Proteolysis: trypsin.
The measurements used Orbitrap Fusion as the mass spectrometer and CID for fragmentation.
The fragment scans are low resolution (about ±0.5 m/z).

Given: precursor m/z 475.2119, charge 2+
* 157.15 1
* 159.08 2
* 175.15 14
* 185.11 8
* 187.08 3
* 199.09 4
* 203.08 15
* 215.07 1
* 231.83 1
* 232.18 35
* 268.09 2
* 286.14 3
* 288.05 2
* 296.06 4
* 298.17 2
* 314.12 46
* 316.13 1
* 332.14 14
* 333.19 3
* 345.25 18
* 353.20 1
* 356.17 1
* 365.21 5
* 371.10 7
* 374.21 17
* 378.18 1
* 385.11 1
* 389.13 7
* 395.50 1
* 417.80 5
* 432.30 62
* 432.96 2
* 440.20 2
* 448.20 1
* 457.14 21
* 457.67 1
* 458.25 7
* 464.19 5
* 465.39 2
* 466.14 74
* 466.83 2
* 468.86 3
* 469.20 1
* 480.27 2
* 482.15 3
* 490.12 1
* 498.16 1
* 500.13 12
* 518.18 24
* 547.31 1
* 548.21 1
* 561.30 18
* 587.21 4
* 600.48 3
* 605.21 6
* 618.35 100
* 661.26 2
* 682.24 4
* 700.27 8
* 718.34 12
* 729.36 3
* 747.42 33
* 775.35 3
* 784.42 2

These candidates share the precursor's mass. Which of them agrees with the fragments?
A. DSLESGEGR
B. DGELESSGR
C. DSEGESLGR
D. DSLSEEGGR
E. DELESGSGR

DSEGESLGR (C). Count of matched b and y ions: 9 for A, 7 for B, 16 for C, 11 for D and 6 for E.

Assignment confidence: 99%
Fragment annotation: 232.18 [y(2)], 345.25 [y(3)], 432.30 [y(4)], 561.30 [y(5)], 618.35 [y(6)], 747.42 [y(7)], 374.21 [y(7)++], 417.80 [y(8)++], 203.08 [b(2)], 332.14 [b(3)], 389.13 [b(4)], 518.18 [b(5)], 605.21 [b(6)], 718.34 [b(7)], 775.35 [b(8)], 600.48 [y(6)-H2O], 729.36 [y(7)-H2O], 185.11 [b(2)-H2O], 314.12 [b(3)-H2O], 371.10 [b(4)-H2O], 500.13 [b(5)-H2O], 587.21 [b(6)-H2O], 700.27 [b(7)-H2O], 175.15 [y(1) or a(2)], 466.14 [p-H2O++]